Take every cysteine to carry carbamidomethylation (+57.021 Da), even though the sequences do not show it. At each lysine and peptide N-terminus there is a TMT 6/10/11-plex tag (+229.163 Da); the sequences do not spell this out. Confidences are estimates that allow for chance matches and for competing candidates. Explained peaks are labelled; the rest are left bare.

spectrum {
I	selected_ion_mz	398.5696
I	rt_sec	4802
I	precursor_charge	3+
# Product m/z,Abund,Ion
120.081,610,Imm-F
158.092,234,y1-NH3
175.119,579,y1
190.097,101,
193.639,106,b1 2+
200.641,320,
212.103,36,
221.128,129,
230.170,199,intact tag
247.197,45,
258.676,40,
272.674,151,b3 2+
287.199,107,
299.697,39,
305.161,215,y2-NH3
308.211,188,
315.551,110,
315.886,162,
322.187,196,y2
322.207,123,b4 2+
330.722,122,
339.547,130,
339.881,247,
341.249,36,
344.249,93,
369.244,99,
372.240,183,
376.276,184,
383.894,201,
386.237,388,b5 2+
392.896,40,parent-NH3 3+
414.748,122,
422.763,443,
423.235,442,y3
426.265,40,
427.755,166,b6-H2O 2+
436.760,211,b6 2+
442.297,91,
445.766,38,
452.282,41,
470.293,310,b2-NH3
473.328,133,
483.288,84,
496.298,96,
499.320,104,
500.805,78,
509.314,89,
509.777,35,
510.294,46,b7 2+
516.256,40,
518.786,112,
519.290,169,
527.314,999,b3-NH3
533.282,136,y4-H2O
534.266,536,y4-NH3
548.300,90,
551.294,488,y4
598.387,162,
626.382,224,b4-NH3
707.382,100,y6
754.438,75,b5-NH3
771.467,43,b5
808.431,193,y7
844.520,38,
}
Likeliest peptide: RTGVQTFR (99%)
Modified residues: only the fixed ones; Molecular formula: C49[13C]4H89N16[15N]O14; Calculated mass: 1192.6879 Da; Matched intensity: 60%; Protein match: Coatomer subunit alpha (COPA, P53621); Residues: 281-288; Protein's organism: Homo sapiens; Measured neutral mass: 1192.687 Da

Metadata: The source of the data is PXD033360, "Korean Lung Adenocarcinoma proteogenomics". Species sampled: Homo sapiens. Sample conditions: material: lung tissue; clinical group: never-smoker lung adenocarcinoma without EGFR or ALK alteration; extract: tryptic peptides, high-pH reversed-phase fraction, global proteome; fraction: 15. Protease used: trypsin. Note that the data were acquired on Q Exactive with HCD fragmentation.